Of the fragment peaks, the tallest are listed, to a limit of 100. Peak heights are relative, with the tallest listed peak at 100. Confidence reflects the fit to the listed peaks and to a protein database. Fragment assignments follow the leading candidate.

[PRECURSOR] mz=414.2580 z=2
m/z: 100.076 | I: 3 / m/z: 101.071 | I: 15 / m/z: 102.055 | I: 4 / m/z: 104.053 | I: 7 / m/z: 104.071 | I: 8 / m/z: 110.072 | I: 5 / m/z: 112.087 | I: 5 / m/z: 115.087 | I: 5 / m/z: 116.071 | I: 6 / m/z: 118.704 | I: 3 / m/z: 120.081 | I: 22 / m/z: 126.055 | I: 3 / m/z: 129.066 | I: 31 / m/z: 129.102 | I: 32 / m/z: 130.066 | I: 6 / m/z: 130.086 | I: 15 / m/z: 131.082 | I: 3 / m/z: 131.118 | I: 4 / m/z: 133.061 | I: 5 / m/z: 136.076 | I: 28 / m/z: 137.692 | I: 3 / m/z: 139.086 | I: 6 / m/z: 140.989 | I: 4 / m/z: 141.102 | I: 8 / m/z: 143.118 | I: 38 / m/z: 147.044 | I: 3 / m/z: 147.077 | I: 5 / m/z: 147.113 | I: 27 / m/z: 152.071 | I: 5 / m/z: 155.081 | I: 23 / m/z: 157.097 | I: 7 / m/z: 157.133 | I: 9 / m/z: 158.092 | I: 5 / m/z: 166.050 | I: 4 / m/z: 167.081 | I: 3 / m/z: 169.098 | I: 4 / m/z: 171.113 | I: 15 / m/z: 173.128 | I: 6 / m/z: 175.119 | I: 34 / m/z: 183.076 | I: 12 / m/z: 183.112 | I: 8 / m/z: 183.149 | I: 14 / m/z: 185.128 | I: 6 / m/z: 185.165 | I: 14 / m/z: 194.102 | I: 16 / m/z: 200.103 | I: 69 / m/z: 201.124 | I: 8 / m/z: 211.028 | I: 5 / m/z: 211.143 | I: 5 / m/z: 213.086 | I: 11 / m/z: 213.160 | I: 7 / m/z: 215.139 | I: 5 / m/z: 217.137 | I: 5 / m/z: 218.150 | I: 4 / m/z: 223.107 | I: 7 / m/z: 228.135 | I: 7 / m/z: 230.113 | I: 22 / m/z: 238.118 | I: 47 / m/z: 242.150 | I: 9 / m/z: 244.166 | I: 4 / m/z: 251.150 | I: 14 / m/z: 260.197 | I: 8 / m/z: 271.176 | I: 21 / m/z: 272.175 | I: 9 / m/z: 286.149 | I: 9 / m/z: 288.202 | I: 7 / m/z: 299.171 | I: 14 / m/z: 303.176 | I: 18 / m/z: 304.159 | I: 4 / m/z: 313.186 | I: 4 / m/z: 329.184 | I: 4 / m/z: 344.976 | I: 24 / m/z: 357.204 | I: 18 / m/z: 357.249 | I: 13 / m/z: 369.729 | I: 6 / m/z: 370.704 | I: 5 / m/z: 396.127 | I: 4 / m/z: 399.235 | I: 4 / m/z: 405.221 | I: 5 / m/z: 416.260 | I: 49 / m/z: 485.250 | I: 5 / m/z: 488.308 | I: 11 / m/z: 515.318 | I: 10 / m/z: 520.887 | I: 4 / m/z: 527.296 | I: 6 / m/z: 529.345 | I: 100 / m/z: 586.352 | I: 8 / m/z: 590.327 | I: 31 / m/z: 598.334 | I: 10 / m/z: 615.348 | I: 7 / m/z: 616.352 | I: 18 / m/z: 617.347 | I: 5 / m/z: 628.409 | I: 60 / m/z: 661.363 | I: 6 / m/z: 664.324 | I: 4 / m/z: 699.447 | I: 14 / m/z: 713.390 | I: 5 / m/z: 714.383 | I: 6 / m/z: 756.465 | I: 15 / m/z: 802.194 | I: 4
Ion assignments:
  101.07 a2
  112.09 imm R-NH3
  129.07 b2
  158.09 y1-NH3
  175.12 y1
  200.10 b3
  228.14 int. GAV
  271.18 a4
  286.15 y2-NH3
  299.17 b4
  303.18 y2
  399.24 y3-NH3
  416.26 y3
  529.35 y4
  628.41 y5
  699.45 y6
  756.47 y7
Rank 1: AGAVILQR (almost certain, 99%)
Modified residues: none; Chemical formula: C36H66N12O10; Mass error: -1.3 ppm; Residues whose order the peaks leave open: none

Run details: The sample was prepared from Marchantia polymorpha. Conditions of this sample: run type: fraction series; material: thallus with rhizoids; pooled conditions: Tak-1, Tak-2, Mpfer-1, Mpmri-1; extract: strong cation exchange fractionation; fraction: SCX fraction 6. The proteins underwent trypsin digestion. MS2 spectra: HCD, acquired on Q Exactive Plus.